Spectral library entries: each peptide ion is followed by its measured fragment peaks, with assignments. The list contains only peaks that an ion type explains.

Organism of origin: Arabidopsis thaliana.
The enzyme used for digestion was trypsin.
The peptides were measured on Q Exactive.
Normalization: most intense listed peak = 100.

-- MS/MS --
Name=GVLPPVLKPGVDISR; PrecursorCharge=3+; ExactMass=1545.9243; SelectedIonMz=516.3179
1) 375.2375,11 <y3>
2) 426.5938,74 <y12+++>
3) 490.2685,5 <y4>
4) 492.7964,6 <y9++>
5) 535.3650,12 <internal PPVLK>
6) 542.3318,9 <y10++>
7) 590.8596,72 <y11++>
8) 639.3832,87 <y12++>
9) 743.4081,100 <y7>
10) 871.5069,20 <y8>
11) 984.5917,25 <y9>
12) 1180.7122,15 <y11>
Match confidence: 99%